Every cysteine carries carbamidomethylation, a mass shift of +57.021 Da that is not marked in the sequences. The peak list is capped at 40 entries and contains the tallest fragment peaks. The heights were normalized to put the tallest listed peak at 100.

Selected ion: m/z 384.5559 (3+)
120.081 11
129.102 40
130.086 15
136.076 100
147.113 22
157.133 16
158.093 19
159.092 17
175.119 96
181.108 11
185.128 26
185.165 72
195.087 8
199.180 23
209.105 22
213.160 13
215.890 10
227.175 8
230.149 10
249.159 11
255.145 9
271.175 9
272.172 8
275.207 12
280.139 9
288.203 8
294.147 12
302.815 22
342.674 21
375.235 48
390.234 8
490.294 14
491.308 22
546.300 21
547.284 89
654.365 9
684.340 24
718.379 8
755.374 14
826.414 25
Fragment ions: 157.133 [internal IA-CO], 158.093 [y1-NH3+], 175.119 [y1+], 181.108 [internal AH-CO], 185.128 [internal IA], 185.165 [a2+], 195.087 [internal HG], 199.180 [internal II-CO], 209.105 [internal AH], 213.160 [b2+], 227.175 [internal II], 271.175 [y2-NH3+], 280.139 [internal AAH], 288.203 [y2+], 342.674 [y6++], 375.235 [y3+], 547.284 [y5+], 684.340 [y6+], 755.374 [y7+], 826.414 [y8+]
Best match: VIIAAHGN[Deamidated]SLR
Est. probability: 80%
Alternative assignments: VLIAAHGN[Deamidated]SLR [15%]
I/L variants: identical fragment masses.
Precursor neutral mass: 1150.646 Da

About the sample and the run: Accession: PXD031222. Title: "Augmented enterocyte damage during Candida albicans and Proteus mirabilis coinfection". Species in the dataset: Candida albicans and Proteus mirabilis HI4320. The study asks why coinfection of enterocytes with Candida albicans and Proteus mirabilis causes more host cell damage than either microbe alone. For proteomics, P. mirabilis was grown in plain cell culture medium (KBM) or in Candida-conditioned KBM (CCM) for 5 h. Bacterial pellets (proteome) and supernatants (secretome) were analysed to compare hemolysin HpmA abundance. Sample conditions: strain: HI4320; medium: KBM cell culture medium; treatment: none (unconditioned medium); time: 5 h. The protease here was trypsin. The measurements were made on Q Exactive HF.